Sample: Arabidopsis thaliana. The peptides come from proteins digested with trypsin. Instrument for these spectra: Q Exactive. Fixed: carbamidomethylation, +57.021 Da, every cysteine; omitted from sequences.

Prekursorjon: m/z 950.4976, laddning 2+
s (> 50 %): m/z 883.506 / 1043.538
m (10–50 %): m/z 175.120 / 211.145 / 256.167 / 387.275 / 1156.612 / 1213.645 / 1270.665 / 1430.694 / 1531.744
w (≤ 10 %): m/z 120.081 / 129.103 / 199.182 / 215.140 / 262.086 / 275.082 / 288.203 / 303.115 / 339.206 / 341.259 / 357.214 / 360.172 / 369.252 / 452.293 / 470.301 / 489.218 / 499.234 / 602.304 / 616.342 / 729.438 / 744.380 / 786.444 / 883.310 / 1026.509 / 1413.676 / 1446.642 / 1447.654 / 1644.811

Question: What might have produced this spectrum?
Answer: AAIITCGGLCPGLNDVIR 0.99

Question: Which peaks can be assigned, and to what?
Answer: y1+ = 175.120, internal-IT = 215.140, b3+ = 256.167, internal-TC = 262.086, internal-CGG = 275.082, y2+ = 288.203, a4+ = 341.259, b4+ = 369.252, y3+ = 387.275, b5-H2O+ = 452.293, b5+ = 470.301, y5+ = 616.342, y6+ = 729.438, b8+ = 744.380, y7+ = 786.444, y8+ = 883.506, y9-NH3+ = 1026.509, y9+ = 1043.538, y10+ = 1156.612, y11+ = 1213.645, y12+ = 1270.665, y13-NH3+ = 1413.676, y13+ = 1430.694, y14+ = 1531.744, y15+ = 1644.811